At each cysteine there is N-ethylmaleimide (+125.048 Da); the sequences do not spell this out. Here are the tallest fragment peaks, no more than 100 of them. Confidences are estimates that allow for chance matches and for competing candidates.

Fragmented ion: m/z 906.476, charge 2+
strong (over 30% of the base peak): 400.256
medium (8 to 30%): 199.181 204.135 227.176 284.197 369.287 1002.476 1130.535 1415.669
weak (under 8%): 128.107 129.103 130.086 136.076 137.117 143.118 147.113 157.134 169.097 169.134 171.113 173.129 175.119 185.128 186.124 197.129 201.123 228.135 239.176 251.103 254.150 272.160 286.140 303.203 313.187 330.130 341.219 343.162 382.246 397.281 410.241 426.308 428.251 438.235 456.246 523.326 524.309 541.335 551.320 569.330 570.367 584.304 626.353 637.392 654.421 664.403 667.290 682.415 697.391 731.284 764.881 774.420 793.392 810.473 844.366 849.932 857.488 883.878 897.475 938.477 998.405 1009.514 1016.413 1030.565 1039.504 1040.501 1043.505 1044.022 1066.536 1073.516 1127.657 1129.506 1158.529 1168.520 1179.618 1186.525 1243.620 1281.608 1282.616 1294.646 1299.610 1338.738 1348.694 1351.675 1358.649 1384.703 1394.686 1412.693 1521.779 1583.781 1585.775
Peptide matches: {"ILGLGDLGACGM(+15.99)GIPVGK": "confident, 99%"}
PTMs: oxidation on M12; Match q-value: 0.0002; Protein match: Malic enzyme (Men-b, E1JIZ4); Location: 194-211; Protein's organism: Drosophila melanogaster; Observed mass: 1810.937 Da
Fragment annotation:
129.10	y1-H2O
130.09	y1-NH3
143.12	int LG-CO
147.11	y1
169.13	int PV-CO
171.11	int LG
186.12	y2-H2O
197.13	int PV
199.18	a2
204.14	y2
227.18	b2
228.14	int GLG
254.15	int PVG
284.20	b3
286.14	int LGD
303.20	y3
341.22	int LGLG
343.16	int GLGD
369.29	a4
382.25	y4-H2O
397.28	b4
400.26	y4
541.34	a6
551.32	b6-H2O
569.33	b6
570.37	y6
654.42	a7
664.40	b7-H2O
682.42	b7
764.88	y15++
774.42	y8
793.39	y16++
810.47	b9
849.93	y17++
897.48	p-H2O++
938.48	y9-CH4SO
1002.48	y9
1009.51	y10-CH4SO
1066.54	y11-CH4SO
1073.52	y10
1130.54	y11
1179.62	y12-CH4SO
1243.62	y12
1281.61	b13-H2O
1282.62	b13-H2O 13C
1294.65	y13-CH4SO
1299.61	b13
1348.69	b14-CH4SO
1351.68	y14-CH4SO
1358.65	y13
1384.70	a14
1394.69	b14-H2O
1412.69	b14
1415.67	y14
1521.78	y16-CH4SO
1585.78	y16

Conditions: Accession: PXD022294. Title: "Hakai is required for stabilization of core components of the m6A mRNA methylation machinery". Sample source (organism): Drosophila melanogaster. Proteins were cut into peptides with trypsin. The measurements used Q Exactive Plus as the mass spectrometer and HCD for fragmentation.